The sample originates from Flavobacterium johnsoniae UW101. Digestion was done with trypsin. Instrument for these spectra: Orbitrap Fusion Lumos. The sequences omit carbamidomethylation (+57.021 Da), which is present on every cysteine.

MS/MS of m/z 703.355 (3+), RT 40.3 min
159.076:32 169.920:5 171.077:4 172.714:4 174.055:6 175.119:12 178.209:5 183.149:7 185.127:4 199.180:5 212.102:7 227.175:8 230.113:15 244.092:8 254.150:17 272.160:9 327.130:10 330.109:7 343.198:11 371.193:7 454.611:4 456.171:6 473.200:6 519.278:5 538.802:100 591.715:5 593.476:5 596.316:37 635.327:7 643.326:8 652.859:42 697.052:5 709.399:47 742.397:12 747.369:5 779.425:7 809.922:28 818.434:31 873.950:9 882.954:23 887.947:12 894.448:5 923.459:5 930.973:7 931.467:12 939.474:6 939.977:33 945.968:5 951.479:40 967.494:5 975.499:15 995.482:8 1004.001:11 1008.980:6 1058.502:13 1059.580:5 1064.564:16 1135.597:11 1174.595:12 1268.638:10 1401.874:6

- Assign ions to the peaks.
  y1 = 175.119, y9++ = 538.802, y10++ = 596.316, y11++ = 652.859, y12++ = 709.399, y13++ = 818.434, y14++ = 882.954, y15++ = 939.977, y16++ = 975.499, y17++ = 1004.001, b2 = 159.076, b3 = 230.113, b5 = 473.200, y5-NH3 = 643.326, y6-NH3 = 742.397, y10-NH3 = 1174.595, y13-NH3++ = 809.922, y14-H2O++ = 873.950, y15-H2O++ = 930.973, y15-NH3++ = 931.467, b3-H2O = 212.102, b4-NH3 = 327.130, b5-NH3 = 456.171, internal LI-CO = 199.180, internal LI = 227.175, internal NE = 244.092

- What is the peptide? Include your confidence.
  {"TGANEW[Dioxidation]LIDGFLVNTNRR": 0.90}

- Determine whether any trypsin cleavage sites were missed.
  Number missed: 1, directly after R17.